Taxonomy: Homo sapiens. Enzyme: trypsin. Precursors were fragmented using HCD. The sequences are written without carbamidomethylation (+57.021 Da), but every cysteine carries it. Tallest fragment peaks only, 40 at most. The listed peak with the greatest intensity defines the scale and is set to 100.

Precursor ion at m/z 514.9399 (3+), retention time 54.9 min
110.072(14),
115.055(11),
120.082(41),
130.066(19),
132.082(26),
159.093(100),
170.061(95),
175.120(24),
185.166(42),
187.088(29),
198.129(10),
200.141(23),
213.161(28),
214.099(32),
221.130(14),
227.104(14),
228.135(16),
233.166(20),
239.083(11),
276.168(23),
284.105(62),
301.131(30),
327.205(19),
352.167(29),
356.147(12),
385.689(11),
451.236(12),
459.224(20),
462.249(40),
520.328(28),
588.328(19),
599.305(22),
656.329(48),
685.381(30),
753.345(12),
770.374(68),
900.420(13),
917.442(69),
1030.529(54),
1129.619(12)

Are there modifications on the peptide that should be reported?
No, there is none to report.

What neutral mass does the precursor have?
1541.798 Da = 3 × (m/z − 1.00728).

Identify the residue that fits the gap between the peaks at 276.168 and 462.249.
The spacing comes out at 186.081. That corresponds to tryptophan (W), residue mass 186.079.

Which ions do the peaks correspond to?
175.12 y1, 276.17 y2, 462.25 y3, 599.31 y4, 656.33 y5, 770.37 y6, 385.69 y6^2, 917.44 y7, 459.22 y7^2, 1030.53 y8, 301.13 b2, 753.35 y6-NH3, 900.42 y7-NH3, 284.11 b2-NH3, 185.17 int. LV-CO, 200.14 int. NL-CO, 213.16 int. LV, 228.14 int. NL, 327.21 int. NLV, 110.07 H immonium, 120.08 F immonium, 159.09 W immonium

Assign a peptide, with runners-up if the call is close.
WNLVLFNGHWTR [0.99]

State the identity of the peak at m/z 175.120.
The peak at m/z 175.120 is the ion y1, which here means the last residue (R), charge 1+.

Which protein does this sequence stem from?
Calpain-8 (CAPN8, A6NHC0), residues 356 to 367.

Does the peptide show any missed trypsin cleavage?
Count: 0.

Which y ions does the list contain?
y1, y2, y3, y4, y5, y6, y7 and y8.